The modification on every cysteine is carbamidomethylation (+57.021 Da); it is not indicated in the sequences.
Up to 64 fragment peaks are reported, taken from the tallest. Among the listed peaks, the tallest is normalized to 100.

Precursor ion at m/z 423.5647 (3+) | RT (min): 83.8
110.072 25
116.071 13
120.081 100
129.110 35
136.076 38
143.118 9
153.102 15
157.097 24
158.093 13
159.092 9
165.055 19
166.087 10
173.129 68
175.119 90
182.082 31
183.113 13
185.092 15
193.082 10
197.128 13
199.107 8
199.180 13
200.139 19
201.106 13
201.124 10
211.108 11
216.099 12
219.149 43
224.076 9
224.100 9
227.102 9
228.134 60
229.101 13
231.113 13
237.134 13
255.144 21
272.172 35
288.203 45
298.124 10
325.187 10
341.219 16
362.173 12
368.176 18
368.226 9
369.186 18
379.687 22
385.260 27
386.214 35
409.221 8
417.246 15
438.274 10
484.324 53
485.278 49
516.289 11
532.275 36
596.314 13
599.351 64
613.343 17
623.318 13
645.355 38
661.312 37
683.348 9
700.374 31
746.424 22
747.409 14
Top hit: LNIPMSQVNPR (99%)
Modified residues: none
Elemental formula: C54H93N17O16S
Share of listed intensity explained: 30%
Bond coverage: 9 of 10
From protein: Sodium/potassium-transporting ATPase subunit alpha-2 (ATP1A2, P50993)
Species: Homo sapiens
Observed mass: 1267.672 Da
Order taken from the database: L1-N2
Interpreted peaks:
ion	m/z
y(1)+	175.119
y(2)+	272.172
y(3)+	386.214
y(4)+	485.278
y(5)+	613.343
y(6)+	700.374
b(2)+	228.134
b(3)+	341.219
b(4)+	438.274
y(1)-NH3+	158.093
y(2)-NH3+	255.144
y(3)-NH3+	369.186
y(5)-NH3+	596.314
y(6)-NH3+	683.348
b(2)-NH3+	211.108
a(2)+	200.139
NIP internal	325.187

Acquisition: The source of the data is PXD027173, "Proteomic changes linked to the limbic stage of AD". The analysed material came from Homo sapiens. Conditions of this sample: material: brain tissue, entorhinal cortex; clinical group: Alzheimer's disease (Braak stage III-IV); extract: NAS-d3 chemical acetylation, unenriched peptides (global proteome and acetylome). The proteins were cleaved with trypsin. MS/MS on Q Exactive HF, fragmentation by HCD.